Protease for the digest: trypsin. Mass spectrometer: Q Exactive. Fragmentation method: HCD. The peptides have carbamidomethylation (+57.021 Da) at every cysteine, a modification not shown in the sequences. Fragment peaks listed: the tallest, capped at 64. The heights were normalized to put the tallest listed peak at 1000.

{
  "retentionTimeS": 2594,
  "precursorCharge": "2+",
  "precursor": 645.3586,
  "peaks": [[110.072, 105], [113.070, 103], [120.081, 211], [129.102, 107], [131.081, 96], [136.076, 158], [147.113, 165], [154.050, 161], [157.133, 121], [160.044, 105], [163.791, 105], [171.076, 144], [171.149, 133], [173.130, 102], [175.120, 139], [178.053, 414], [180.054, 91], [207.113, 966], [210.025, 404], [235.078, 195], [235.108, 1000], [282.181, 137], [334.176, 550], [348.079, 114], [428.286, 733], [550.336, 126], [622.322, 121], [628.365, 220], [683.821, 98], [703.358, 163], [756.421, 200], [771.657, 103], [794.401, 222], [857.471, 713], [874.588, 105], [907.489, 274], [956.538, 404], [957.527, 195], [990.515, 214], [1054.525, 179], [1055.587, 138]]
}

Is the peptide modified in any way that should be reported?
No modification to report.

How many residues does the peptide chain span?
Its length is 12 residues.

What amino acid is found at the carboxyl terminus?
Lysine [K].

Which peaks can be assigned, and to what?
ion	m/z
y1+ +K	147.113
y4+ +PAL	428.286
y6+ +AE	628.365
y7+ +Q	756.421
y8+ +T	857.471
y9+ +V	956.538
b2+ +SF	235.108
b3+ +V	334.176
y1-H2O+	129.102
a2+	207.113
internal PAL	282.181
F immonium	120.081

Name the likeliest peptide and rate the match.
SFVVTQAEPALK (confidence 99%)

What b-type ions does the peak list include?
b2 and b3.

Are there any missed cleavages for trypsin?
None.

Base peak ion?
Assignment for m/z 235.108: b2+, i.e. the first 2 residues (SF), charge 1+.